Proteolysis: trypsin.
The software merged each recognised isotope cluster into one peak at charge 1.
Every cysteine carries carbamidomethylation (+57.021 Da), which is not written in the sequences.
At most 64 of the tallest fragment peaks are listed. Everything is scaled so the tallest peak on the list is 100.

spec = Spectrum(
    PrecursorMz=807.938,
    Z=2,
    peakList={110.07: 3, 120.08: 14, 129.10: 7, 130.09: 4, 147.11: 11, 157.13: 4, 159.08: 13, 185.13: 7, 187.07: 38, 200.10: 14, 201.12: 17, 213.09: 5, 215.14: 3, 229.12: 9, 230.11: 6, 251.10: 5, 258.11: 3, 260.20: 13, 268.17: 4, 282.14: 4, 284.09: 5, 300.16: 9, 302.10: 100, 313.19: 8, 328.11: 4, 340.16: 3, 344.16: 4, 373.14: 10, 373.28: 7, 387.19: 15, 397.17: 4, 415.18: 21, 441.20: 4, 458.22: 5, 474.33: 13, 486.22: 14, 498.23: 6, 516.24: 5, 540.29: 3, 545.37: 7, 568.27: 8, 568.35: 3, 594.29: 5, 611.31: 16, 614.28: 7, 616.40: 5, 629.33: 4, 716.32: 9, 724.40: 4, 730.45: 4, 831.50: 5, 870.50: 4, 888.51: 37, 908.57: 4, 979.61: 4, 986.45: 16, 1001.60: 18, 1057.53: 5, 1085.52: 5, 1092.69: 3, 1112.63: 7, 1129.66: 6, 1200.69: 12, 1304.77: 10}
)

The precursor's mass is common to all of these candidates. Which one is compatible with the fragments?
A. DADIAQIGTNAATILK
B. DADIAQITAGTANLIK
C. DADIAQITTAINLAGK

(A)

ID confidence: secure, 99%
Fragment ions: y1 147.11, y2 260.20, y3 373.28, y4 474.33, y5 545.37, y6 616.40, y7 730.45, y8 831.50, y9 888.51, y10 1001.60, y11 1129.66, y12 1200.69, b2 187.07, b3 302.10, b4 415.18, b5 486.22, b6 614.28, y1-H2O 129.10, y1-NH3 130.09, y9-H2O 870.50, y11-NH3 1112.63, b3-H2O 284.09, a2 159.08, a4 387.19, a5 458.22, internal-IA-CO 157.13, internal-IA 185.13, internal-AQ 200.10, internal-DI-CO 201.12, internal-TI 215.14, internal-DI 229.12, internal-ADI 300.16, internal-IAQ 313.19, internal-GTNA 344.16